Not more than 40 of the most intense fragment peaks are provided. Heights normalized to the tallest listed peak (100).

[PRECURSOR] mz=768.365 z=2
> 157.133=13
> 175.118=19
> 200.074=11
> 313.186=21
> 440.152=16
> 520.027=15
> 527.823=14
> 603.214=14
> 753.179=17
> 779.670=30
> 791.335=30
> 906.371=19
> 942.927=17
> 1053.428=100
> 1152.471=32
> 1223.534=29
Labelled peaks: 175.118 [y(1)+ +R], 791.335 [y(6)+], 906.371 [y(7)+ +D], 1053.428 [y(8)+ +F], 1223.534 [y(10)+ +AV], 313.186 [b(3)+ +AIQ], 157.133 [a(2)+]
Best match: AIQAVFDSWNNDR
P(correct): 90%
Chemical formula: C67H98N20O22; Calculated monoisotopic mass: 1534.7165 Da; Explained intensity: 58%; Backbone bonds with an ion: 5 of 12; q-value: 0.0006; Measured neutral mass: 1534.715 Da; Stretches of unproven order: A1-Q3, A4-V5, S8-D12

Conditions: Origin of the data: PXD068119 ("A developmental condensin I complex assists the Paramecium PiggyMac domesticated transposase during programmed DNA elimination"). Species: Paramecium tetraurelia. Peptides were produced with trypsin as the protease. Mass spectrometer: timsTOF Pro 2.